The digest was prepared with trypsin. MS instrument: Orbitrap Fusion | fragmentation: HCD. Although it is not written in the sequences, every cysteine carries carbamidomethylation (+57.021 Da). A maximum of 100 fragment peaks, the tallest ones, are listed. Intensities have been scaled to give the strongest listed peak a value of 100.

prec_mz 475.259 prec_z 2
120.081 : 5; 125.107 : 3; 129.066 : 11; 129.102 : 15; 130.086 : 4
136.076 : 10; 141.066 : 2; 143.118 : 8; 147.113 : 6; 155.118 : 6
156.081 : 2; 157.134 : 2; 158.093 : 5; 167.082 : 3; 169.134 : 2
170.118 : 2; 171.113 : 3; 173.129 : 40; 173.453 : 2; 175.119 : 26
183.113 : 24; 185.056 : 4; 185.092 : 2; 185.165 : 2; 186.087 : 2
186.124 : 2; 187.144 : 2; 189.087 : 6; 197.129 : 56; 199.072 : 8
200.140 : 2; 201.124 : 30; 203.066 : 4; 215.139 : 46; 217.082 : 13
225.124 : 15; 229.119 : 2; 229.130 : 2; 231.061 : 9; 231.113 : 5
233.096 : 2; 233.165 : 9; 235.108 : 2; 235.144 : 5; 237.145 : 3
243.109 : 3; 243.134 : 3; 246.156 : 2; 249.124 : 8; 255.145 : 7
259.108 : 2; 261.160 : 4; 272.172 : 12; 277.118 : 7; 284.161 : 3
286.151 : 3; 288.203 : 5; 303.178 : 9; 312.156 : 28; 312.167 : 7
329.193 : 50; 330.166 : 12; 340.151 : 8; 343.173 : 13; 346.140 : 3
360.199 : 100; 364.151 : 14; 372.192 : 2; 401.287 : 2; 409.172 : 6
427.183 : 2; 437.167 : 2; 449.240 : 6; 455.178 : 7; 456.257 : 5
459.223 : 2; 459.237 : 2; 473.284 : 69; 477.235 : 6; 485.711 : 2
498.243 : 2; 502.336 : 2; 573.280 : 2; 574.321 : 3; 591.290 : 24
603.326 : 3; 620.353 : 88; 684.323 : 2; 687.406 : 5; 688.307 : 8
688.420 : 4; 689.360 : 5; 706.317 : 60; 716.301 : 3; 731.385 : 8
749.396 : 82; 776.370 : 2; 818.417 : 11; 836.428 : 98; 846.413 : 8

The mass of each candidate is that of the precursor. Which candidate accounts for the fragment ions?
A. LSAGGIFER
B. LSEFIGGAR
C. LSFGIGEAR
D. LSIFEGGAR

Best fit: B
Matched b and y fragment ions: 4 for A, 12 for B, 5 for C and 7 for D.

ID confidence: confident
Matched peaks:
y4: 360.199
y8: 836.428
y6: 620.353
y7: 749.396
y5: 473.284
a2: 173.129
b2: 201.124
b3-H2O: 312.156
y1: 175.119
b2-H2O: 183.113
SEF internal: 364.151
y4-NH3: 343.173
SE internal: 217.082
b3: 330.166
y8-H2O: 818.417
GA internal: 129.066
FI-CO internal: 233.165
y3: 303.178
y7-H2O: 731.385
EF-CO internal: 249.124
IG-CO internal: 143.118
SE-H2O internal: 199.072
EF internal: 277.118
b4: 477.235
a4: 449.240
SE-CO internal: 189.087
y1-NH3: 158.093
y5-NH3: 456.257
imm F: 120.081
FI internal: 261.160
y3-NH3: 286.151
y6-NH3: 603.326
y5++: 237.145
SEF-H2O internal: 346.140
IG internal: 171.113
y2-NH3: 229.130
EF-H2O internal: 259.108
y2: 246.156
b4-H2O: 459.223
GGA internal: 186.087